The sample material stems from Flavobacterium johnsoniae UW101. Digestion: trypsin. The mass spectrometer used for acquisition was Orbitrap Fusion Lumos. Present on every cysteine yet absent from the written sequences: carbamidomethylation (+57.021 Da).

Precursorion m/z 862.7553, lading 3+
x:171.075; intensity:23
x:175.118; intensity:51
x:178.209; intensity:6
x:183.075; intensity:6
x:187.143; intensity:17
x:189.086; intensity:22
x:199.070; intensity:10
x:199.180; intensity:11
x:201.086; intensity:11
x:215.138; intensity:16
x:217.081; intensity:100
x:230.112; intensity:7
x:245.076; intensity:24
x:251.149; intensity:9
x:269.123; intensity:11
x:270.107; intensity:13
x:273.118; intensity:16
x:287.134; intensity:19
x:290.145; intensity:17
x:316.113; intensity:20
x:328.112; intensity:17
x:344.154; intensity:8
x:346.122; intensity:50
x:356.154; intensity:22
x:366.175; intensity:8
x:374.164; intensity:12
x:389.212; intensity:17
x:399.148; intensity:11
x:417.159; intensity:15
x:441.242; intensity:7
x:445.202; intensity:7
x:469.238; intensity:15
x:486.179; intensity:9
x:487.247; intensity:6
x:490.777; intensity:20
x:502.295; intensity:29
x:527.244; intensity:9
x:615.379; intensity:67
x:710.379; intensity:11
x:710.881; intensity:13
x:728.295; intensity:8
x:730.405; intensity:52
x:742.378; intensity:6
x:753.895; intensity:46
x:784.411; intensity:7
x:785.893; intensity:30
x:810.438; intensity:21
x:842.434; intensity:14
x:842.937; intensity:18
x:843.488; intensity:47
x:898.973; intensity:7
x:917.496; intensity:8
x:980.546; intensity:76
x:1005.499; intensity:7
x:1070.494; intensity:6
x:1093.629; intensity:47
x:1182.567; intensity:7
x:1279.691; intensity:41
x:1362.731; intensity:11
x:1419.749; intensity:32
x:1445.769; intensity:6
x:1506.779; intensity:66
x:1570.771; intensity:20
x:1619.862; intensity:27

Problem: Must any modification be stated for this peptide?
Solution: Yes. Modification list: oxidation on M13.

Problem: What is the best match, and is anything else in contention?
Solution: TDEASGQTIISGM(+15.99)GELHLDILVDR - near certain

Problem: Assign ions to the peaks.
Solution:
  217.081 b2
  980.546 y8
  615.379 y5
  1506.779 y14-CH4SO
  730.405 y6
  175.118 y1
  346.122 b3
  843.488 y7
  1093.629 y9
  753.895 y14-CH4SO^2+
  1279.691 y11
  1419.749 y13-CH4SO
  785.893 y14^2+
  502.295 y4
  1619.862 y15-CH4SO
  245.076 int DE
  189.086 a2
  810.438 y15-CH4SO^2+
  316.113 int DEA
  490.777 y8^2+
  1570.771 y14
  287.134 int GQT
  842.937 y15^2+ iso1
  389.212 y3
  290.145 y2
  187.143 int TI-CO
  328.112 b3-H2O
  273.118 y2-NH3
  215.138 int TI
  417.159 b4
  842.434 y15^2+
  710.881 y13-CH4SO^2+ iso1
  374.164 int SGQT
  710.379 y13-CH4SO^2+
  201.086 int EA
  269.123 int GQT-H2O
  399.148 b4-H2O
  1362.731 y12-CH4SO
  199.070 b2-H2O
  251.149 int LH
  486.179 b5-H2O
  366.175 int HLD
  344.154 int ASGQ
  898.973 y16^2+
  230.112 int QT
  742.378 y13^2+
  183.075 int EA-H2O

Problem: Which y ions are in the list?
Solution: y1, y2, y3, y4, y5, y6, y7, y8, y9, y11, y13, y14, y15 and y16.

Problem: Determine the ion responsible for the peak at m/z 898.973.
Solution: Assignment for m/z 898.973: y16^2+, i.e. the last 16 residues (IISGMGELHLDILVDR), charge 2+.

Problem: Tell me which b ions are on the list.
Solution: b2, b3 and b4.